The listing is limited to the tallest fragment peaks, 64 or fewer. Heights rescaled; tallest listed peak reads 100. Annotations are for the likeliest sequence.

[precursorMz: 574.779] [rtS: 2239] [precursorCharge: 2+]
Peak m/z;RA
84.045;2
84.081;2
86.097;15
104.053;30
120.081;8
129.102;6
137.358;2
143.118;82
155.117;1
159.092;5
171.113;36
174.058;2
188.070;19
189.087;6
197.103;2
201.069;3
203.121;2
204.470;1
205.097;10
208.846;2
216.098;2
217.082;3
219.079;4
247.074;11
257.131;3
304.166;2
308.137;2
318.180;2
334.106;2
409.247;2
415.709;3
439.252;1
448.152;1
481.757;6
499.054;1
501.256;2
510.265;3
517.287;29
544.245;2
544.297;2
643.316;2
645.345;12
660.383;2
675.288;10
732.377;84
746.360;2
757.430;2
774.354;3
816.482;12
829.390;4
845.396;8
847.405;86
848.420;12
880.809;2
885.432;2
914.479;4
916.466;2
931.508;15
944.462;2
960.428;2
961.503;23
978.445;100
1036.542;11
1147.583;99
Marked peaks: 205.10 (y1), 304.17 (y2), 517.29 (y4), 645.35 (y5), 732.38 (y6), 847.41 (y7), 978.45 (y8), 171.11 (b2), 845.40 (b8), 944.46 (b9), 829.39 (y7-H2O), 960.43 (y8-H2O), 143.12 (a2), 916.47 (a9), 216.10 (internal SQ), 219.08 (internal MD-CO), 247.07 (internal MD), 334.11 (internal MDS), 84.05 (Q-NH3 immonium), 104.05 (M immonium), 159.09 (W immonium)
Putative peptide: AVMDSQGRVW (confidence 0.99)
Mods: none; Molecular formula: C49H77N15O15S; Monoisotopic mass: 1147.5444 Da; Matched intensity: 63%; Bond coverage: 7 of 9; Organism: Homo sapiens; Measured neutral mass: 1147.543 Da; Residues whose order the peaks leave open: A1-V2, G7-R8

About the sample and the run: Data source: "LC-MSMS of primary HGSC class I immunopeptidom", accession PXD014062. Species: Homo sapiens. Sample conditions: material: ovarian tumor tissue; clinical group: high-grade serous ovarian carcinoma; extract: MHC class I immunoprecipitated peptides (W6/32). Was there a digestion step? No, the peptides were measured without protease treatment. The mass spectrometer was Q Exactive HF.